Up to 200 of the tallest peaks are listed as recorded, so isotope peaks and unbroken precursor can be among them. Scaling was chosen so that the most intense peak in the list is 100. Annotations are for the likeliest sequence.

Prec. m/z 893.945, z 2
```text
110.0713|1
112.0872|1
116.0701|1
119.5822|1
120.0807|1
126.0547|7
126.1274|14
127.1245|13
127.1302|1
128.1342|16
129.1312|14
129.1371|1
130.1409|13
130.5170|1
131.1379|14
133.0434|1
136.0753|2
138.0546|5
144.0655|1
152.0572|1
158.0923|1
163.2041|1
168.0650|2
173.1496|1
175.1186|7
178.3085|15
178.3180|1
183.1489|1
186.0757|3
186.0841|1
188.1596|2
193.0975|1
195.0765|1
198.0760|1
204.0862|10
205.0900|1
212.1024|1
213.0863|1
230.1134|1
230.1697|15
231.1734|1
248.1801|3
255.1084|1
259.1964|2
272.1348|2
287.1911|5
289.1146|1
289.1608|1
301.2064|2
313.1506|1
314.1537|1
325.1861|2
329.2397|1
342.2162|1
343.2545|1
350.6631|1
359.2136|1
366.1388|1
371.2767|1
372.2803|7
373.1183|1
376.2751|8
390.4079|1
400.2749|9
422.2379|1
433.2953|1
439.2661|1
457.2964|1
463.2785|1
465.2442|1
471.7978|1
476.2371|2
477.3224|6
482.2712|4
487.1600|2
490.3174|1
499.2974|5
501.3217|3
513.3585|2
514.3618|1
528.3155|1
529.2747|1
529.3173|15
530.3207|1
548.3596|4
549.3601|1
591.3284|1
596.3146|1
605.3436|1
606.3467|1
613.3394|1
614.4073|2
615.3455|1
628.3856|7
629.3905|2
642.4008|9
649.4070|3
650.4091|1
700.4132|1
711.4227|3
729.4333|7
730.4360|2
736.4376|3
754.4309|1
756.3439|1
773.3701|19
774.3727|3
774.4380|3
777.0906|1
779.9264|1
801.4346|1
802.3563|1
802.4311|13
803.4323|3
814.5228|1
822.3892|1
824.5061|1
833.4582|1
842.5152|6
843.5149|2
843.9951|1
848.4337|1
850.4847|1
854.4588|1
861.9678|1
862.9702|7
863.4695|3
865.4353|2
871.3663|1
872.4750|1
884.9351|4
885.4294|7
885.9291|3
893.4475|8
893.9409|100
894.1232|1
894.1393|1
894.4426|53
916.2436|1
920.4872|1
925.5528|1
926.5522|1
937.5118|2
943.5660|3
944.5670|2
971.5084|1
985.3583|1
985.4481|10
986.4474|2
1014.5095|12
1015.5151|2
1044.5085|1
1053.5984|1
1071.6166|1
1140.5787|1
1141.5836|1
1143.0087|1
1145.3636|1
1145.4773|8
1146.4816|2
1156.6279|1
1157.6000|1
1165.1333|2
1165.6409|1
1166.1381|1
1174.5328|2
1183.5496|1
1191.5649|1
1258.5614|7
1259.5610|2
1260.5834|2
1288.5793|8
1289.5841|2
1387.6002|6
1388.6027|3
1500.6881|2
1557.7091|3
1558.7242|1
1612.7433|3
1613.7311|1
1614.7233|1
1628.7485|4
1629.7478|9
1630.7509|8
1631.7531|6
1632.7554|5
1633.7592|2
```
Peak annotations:
ion	m/z
y1	175.12
y2	289.16
y4	499.30
y5	613.34
y6	773.37
y8	985.45
y9	1145.48
y10	1258.56
y11	1387.60
y12	1500.69
b1	287.19
b2	400.27
b3	529.32
b4	642.40
b5	802.43
b7	1014.51
b8	1174.53
b9	1288.58
y1-NH3	158.09
y2-NH3	272.13
y4-NH3	482.27
y5-NH3	596.31
y6-NH3	756.34
y7-NH3	871.37
a1	259.20
a2	372.28
a3	501.32
a4	614.41
a5	774.44
a9	1260.58
p-H2O++	884.94
p-NH3++	885.43
p++	893.94
internal NP	212.10
internal PD	213.09
internal NPL	325.19
internal C[Carbamidomethyl]PD	373.12
internal PDC[Carbamidomethyl]N	487.16
imm. R-NH3	112.09
imm. C(cam)	133.04
intact tag	230.17
reporter	126.13
reporter	127.12
reporter	127.13
reporter	128.13
reporter	129.13
reporter	129.14
reporter	130.14
reporter	131.14
intact tag isotope	231.17
b3 isotope	530.32
y6 isotope	774.37
b5 isotope	803.43
p-NH3++ isotope	885.93
p++ isotope	894.44
y8 isotope	986.45
b7 isotope	1015.52
y9 isotope	1146.48
y10 isotope	1259.56
b9 isotope	1289.58
y11 isotope	1388.60
Candidates: {"[TMT6plex]-GIEIC[Carbamidomethyl]PDC[Carbamidomethyl]NPLNR": "confident"}
Modifications: a TMT 6/10/11-plex tag on the N-terminus, carbamidomethylation on C5 and carbamidomethylation on C8
Elemental formula: C71[13C]4H124N21[15N]O24S2
Theoretical neutral mass: 1785.8705 Da
Bonds covered: 10 of 12
Observed mass: 1785.875 Da

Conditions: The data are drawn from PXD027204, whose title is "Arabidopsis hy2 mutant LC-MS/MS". Taxon: Arabidopsis thaliana. Sample details: strain: Col-4; material: seedlings; genotype: wild type; medium: half-strength Murashige and Skoog, 1% sucrose, agar; fraction: 5. Digestion enzyme: trypsin. Mass spectrometer Orbitrap Fusion Lumos, fragmentation HCD.